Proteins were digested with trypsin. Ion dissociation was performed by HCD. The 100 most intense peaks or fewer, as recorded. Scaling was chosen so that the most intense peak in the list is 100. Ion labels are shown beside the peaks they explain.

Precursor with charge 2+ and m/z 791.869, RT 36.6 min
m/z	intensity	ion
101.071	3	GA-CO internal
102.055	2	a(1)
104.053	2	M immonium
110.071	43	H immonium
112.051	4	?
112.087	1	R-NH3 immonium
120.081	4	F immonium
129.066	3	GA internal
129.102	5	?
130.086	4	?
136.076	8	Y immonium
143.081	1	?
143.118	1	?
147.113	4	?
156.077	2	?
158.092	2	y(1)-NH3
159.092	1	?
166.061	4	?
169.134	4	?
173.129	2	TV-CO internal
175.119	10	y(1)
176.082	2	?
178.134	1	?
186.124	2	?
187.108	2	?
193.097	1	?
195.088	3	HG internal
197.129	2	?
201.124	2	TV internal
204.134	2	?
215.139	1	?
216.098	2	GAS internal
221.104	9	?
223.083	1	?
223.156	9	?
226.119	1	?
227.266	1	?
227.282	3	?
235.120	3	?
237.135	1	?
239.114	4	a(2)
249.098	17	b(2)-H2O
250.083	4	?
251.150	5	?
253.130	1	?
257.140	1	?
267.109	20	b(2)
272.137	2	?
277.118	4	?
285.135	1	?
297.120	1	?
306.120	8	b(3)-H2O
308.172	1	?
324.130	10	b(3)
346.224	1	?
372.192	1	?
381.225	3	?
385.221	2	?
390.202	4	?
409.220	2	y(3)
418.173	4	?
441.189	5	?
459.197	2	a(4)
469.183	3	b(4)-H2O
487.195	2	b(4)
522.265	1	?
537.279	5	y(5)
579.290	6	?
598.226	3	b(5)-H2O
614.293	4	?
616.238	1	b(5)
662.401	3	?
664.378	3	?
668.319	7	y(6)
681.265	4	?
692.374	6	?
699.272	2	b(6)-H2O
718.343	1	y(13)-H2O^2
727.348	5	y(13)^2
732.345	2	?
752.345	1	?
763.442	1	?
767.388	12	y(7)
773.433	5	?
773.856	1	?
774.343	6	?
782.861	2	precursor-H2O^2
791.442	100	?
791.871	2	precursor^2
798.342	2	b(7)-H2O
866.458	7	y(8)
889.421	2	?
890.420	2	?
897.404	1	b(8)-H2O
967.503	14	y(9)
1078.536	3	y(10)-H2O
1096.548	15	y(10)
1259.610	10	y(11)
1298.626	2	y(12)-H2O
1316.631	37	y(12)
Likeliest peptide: EHGYETVVMGASFR (99%)
Modified residues: none
Molecular formula: C69H103N19O22S
Theoretical neutral mass: 1581.7246 Da
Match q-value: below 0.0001
Residues whose order the peaks leave open: G10-A11, S12-F13